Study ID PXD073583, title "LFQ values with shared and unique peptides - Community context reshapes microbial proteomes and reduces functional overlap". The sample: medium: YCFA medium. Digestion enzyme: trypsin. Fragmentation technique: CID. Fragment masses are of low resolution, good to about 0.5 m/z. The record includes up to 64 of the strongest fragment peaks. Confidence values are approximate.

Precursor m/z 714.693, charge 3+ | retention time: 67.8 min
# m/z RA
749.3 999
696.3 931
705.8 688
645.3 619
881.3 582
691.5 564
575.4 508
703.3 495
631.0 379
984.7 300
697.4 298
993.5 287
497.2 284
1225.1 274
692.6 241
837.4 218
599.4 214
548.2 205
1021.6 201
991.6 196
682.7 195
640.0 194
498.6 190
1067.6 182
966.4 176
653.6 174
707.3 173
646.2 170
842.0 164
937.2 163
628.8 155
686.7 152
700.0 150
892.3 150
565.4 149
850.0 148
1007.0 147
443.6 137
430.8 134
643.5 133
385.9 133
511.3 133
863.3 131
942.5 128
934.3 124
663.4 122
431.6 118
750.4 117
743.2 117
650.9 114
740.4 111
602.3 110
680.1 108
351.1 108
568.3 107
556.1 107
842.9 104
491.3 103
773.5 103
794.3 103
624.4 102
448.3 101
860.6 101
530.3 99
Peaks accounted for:
- 645.3: y6
- 1021.6: y9
- 511.3: y9 2+
- 575.4: y10 2+
- 653.6: y12 2+
- 837.4: b7
- 993.5: b9
- 497.2: b9 2+
- 700.0: b12 2+
- 749.3: b13 2+
- 842.0: b15 2+
- 984.7: b18 2+
- 646.2: y6 M+1
Putative peptide: LFNYGIEGVQYNVNADGLR
Reliability: probable
Mods: none
Chemical formula: C96H144N26O30
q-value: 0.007
Taxon: Butyrivibrio fibrisolvens
Precursor neutral mass: 2141.057 Da